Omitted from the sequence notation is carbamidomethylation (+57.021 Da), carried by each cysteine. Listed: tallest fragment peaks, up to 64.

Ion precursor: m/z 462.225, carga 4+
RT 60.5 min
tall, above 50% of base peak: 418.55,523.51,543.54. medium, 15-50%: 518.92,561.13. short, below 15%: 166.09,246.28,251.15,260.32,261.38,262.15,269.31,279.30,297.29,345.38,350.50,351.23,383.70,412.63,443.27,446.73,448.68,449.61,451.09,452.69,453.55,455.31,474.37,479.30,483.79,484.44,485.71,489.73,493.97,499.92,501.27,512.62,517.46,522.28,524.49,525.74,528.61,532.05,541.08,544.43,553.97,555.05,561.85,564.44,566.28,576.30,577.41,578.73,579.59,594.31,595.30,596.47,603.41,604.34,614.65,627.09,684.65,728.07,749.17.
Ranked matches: {"(+27.99)-HIAEDSDRKYEEVAR": 0.85}
Theoretical neutral mass: 1844.8653 Da | Intensity explained: 45% | Bonds covered: 8 of 14 | Protein: Tropomyosin beta chain (TPM2, P07951) | Location: 153-167 | Taxon: Homo sapiens | Order taken from the database: A3-E4, S6-D7, R8-Y10, E12-V13, A14-R15
Ion assignments: y(2) 246.28, y(4) 474.37, y(5) 603.41, y(8)^3 351.23, y(10)^3 418.55, y(13)^3 523.51, y(14)^3 561.13, b(1) 166.09, b(2) 279.30, b(4) 479.30, b(5) 594.31, b(5) 13C 595.30

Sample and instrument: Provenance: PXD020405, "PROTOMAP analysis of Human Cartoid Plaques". Sample organism: Homo sapiens. The enzyme used for digestion was trypsin. Fragmentation was done with CID. Low-resolution MS/MS; allow 0.5 m/z on fragment masses.